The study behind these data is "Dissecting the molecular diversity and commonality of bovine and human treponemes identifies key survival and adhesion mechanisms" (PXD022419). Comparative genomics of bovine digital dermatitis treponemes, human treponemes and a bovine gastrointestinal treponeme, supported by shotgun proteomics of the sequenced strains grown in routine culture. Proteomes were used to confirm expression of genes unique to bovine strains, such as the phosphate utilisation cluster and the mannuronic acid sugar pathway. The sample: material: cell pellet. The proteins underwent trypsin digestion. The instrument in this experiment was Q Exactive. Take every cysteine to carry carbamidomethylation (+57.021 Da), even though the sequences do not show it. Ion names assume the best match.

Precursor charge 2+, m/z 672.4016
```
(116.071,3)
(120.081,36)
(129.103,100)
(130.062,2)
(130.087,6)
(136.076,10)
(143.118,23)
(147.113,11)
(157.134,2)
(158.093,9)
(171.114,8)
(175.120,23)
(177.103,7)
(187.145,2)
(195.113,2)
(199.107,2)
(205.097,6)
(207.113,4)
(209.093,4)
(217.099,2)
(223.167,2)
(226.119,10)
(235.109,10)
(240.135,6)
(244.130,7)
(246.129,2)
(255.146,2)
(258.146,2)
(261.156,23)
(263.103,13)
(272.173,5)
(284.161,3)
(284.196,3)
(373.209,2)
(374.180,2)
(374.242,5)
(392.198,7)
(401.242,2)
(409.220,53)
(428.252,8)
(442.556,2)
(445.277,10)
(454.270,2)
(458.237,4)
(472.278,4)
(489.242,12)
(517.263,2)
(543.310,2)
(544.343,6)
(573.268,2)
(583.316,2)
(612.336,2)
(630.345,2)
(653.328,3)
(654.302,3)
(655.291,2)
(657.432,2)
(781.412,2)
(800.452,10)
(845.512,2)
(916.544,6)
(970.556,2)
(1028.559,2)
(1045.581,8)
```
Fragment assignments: y1 +K = 147.113 | y2 +N = 261.156 | y3 +I = 374.242 | y4 +A = 445.277 | y5 +V = 544.343 | y6 +I = 657.432 | y8 +ST = 845.512 | y9 +A = 916.544 | y10 +E = 1045.581 | b2 +GI = 171.114 | b4 +KE = 428.252 | b8 = 800.452 | b10 +VA = 970.556 | y1-H2O = 129.103 | y1-NH3 = 130.087 | y2-NH3 = 244.130 | y10-NH3 = 1028.559 | a2 = 143.118 | int IVA = 284.196 | int ASTI = 373.209 | int STIV = 401.242
What it could be:
  GIKEASTIVAINK	0.99
Modifications: none
Monoisotopic mass: 1342.7820 Da
Precursor error: +4.9 ppm
Share of listed intensity explained: 47%
Bonds covered: 10 of 12
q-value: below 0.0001
From protein: Cyclohex-1-ene-1-carbonyl-CoA dehydrogenase (FUT82_13575, A0A0B7GZ80)
Location: 520-532
Neutral mass: 1342.789 Da
Stretches of unproven order: G1-I2, S6-T7